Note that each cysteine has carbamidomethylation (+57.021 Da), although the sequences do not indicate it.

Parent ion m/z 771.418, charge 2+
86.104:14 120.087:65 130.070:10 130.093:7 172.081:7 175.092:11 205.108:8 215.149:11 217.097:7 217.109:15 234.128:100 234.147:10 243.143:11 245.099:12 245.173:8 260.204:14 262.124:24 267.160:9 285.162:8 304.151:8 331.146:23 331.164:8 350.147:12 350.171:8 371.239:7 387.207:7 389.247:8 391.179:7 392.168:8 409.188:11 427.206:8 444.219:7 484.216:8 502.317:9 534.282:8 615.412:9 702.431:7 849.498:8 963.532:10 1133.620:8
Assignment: NFFGLNFSLLEIK
Conf.: very high
PTMs: none
Formula: C75H112N16O19
Calculated mass: 1540.8290 Da
Intensity explained: 31%
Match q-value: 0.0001
Order not shown by the fragments: N1-F3, G4-L5, L10-K13
Labelled peaks: 502.317 [y4], 615.412 [y5], 702.431 [y6], 849.498 [y7], 963.532 [y8], 1133.620 [y10], 409.188 [b3], 391.179 [b3-H2O], 234.128 [a2]

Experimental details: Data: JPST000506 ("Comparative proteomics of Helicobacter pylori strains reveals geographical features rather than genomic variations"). The digesting enzyme was trypsin.